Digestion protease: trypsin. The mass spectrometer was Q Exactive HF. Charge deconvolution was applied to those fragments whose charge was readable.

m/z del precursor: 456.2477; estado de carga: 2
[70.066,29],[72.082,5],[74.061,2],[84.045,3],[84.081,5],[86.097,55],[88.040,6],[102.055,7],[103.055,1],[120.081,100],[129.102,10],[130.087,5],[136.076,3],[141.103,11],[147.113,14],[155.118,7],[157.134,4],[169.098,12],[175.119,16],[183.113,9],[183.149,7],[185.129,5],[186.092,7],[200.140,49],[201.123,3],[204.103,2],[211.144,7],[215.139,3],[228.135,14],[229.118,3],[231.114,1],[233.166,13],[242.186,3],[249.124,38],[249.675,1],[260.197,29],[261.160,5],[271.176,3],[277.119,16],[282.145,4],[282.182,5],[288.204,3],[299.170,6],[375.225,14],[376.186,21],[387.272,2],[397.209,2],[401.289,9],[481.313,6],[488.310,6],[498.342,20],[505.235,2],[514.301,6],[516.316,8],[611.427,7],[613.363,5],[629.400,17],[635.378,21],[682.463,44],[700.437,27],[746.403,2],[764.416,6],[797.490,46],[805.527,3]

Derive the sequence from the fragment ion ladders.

Precursor m/z 456.2477, charge 2+, neutral mass 910.481 Da.

y series (read from the C-terminus; start 19.018, water plus a proton):
y1 147.113: +128.095 = K
y2 260.197: +113.084 = L/I
y3 375.225: +115.028 = D
y4 488.310: +113.085 = L/I
y5 635.378: +147.068 = F
y6 764.416: +129.038 = E
End of the y ladder to MH+: 147.07 = F

Peptide match FEFIDLK; calc. mass 910.480 Da. These steps cannot tell L from I.

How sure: very high
Ions assigned: 84.045 immonium E-H2O; 84.081 immonium K-NH3; 86.097 immonium L/I; 88.040 immonium D; 102.055 immonium E; 120.081 immonium F; 129.102 y1-H2O; 130.087 y1-NH3; 147.113 y1; 242.186 y2-H2O; 249.124 a2; 260.197 y2; 277.119 b2; 375.225 y3; 376.186 int(FID); 488.310 y4; 505.235 int(EFID); 635.378 y5; 746.403 y6-H2O; 764.416 y6